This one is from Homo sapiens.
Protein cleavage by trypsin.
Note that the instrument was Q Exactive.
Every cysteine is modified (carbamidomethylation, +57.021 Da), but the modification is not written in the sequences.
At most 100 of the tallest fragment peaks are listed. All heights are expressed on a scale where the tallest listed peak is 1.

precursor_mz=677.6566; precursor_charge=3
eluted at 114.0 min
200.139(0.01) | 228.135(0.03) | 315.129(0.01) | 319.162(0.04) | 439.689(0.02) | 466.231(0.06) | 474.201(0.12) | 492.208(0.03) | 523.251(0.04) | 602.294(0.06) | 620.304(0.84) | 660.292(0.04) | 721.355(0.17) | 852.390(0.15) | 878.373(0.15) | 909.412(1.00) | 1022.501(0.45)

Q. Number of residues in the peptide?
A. Residue count: 19.

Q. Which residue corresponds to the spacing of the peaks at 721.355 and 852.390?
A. Observed 131.035, residue mass 131.040, matched to methionine (M).

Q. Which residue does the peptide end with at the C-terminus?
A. Lysine, K.

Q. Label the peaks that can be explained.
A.
319.162: y3
466.231: y4
523.251: y5
620.304: y6
721.355: y7
852.390: y8
909.412: y9
1022.501: y10
228.135: b2
602.294: y6-H2O
878.373: b8-H2O
200.139: a2
315.129: int(NEA)
474.201: int(PGFGD)

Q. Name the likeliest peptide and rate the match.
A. INEASYMSILGMTPGFGDK
Chance of being right: 0.99

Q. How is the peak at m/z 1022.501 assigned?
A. It is y10 at m/z 1022.501: the last 10 residues (LGMTPGFGDK), charge 1+.

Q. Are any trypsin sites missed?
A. None present.